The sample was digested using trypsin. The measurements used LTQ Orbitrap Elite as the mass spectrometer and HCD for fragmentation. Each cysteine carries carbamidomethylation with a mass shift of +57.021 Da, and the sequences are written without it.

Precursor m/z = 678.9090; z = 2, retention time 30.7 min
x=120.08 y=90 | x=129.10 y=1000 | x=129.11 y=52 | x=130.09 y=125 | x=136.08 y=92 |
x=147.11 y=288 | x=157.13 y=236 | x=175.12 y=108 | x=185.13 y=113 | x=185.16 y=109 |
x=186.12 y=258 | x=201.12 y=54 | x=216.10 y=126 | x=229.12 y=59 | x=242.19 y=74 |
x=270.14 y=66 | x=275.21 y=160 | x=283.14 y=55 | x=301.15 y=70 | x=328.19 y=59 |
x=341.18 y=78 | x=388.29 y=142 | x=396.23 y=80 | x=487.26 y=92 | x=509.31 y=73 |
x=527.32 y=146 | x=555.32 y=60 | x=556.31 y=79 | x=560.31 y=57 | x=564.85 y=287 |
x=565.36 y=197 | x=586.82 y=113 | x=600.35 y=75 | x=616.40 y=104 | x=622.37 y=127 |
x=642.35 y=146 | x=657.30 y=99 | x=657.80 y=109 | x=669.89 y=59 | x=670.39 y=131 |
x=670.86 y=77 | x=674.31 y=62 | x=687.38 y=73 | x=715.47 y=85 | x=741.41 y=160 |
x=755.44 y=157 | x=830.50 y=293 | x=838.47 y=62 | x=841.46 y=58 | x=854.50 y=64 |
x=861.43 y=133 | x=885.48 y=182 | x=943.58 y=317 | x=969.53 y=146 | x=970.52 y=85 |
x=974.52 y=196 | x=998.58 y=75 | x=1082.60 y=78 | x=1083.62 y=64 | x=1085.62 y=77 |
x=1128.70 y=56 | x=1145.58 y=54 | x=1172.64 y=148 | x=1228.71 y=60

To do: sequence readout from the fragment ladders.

Precursor m/z 678.9090 at 2+ works out to 1355.803 Da neutral mass.

y ions: C-terminus first, starting mass water plus a proton (19.018):
y1 147.11: +128.09 = K
y2 275.21: +128.10 = K
y3 388.29: +113.08 = L/I
y5 616.40: +228.11 = maybe D + L/I, or E + V, or M + P; order not shown
y6 715.47: +99.07 = V
y7 830.50: +115.03 = D
y8 943.58: +113.08 = L/I
y10 1128.70: +185.12 = maybe G + K; order not shown
The last y ion falls 228.11 short of MH+, which corresponds to maybe D + L/I, or E + V, or M + P; order not shown

b ions: N-terminus first, starting mass one proton (1.007):
b2 229.12: +228.11 = maybe D + L/I, or E + V, or M + P; order not shown
b 527.32: +298.20 = an unread stretch
b 642.35: +115.03 = D
b 741.41: +99.06 = V
b 854.50: +113.09 = L/I
b 969.53: +115.03 = D
b 1082.60: +113.07 = L/I
MH+ less water exceeds the last b ion by 256.20, corresponding to maybe K + K

Sequence with mass gaps: [228.11 Da][185.12 Da]LDVLDLKK. L is written for L/I.

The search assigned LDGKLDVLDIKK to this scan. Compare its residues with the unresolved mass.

228.11 Da is LD, whose residues add up to 228.111.
185.12 Da is GK, whose residues add up to 185.116.
Its calculated mass is 1355.802 Da, and the precursor gives 1355.803.

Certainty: almost certain, 99%
Peak annotations: 129.10 (y1-H2O), 130.09 (y1-NH3), 147.11 (y1), 201.12 (a2), 229.12 (b2), 275.21 (y2), 301.15 (DGK internal), 328.19 (LDV internal), 388.29 (y3), 396.23 (b4-H2O), 509.31 (b5-H2O), 527.32 (b5), 564.85 (y10²⁺), 616.40 (y5), 622.37 (y11²⁺), 642.35 (b6), 669.89 (precursor-H2O²⁺), 670.39 (precursor-NH3²⁺), 715.47 (y6), 741.41 (b7), 830.50 (y7), 854.50 (b8), 943.58 (y8), 969.53 (b9), 1082.60 (b10), 1128.70 (y10)